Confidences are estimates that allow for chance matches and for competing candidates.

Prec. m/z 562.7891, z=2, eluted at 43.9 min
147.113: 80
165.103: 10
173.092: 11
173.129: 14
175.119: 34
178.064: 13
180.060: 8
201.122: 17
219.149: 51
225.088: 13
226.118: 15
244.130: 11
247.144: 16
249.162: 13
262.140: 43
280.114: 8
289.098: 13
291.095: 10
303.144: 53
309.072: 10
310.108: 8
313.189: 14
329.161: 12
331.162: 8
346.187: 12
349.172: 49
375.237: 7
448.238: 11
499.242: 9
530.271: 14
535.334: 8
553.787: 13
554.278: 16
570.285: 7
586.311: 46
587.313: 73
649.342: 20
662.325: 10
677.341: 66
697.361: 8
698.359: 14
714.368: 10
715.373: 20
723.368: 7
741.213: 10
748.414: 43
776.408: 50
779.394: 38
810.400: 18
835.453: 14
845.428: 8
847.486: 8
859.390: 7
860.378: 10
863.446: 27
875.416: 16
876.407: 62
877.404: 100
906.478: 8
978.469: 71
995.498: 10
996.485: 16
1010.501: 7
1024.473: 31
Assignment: (+26.02)-YRPSFVSDK
How sure: probable, 85%
Alternative assignments: none
PTMs: an acetaldehyde adduct on the N-terminus
Share of listed intensity explained: 41%
Bonds covered: 6 of 8
Measured neutral mass: 1123.564 Da
Peak assignments:
147.11: y1+
244.13: y2-H2O+
262.14: y2+
329.16: b2-NH3+
331.16: y3-H2O+
346.19: b2+
349.17: y3+
448.24: y4+
530.27: b4+
553.79: prec-H2O++
554.28: prec-NH3++
649.34: a5+
677.34: b5+
748.41: a6+
776.41: b6+
779.39: y7+
845.43: b7-H2O+
863.45: b7+
978.47: b8+

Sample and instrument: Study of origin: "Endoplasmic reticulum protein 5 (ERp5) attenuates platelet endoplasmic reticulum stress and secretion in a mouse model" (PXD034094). Taxon: Mus musculus. The study asks how loss of the intracellular protein disulphide isomerase ERp5 (Pdia6) affects platelet ER stress and secretion, using mice with a platelet-specific ERp5 knockout (Pf4Cre+/ERp5fl/fl) and wild-type controls. Platelet lysates and thrombin-activated releasates were profiled by label-free proteomics. Sample details: genotype: wild type; material: platelet releasate; treatment: thrombin 0.5 U/ml; time: 5 min; sex: male. The digestion used trypsin. MS/MS on Q Exactive HF, fragmentation by HCD.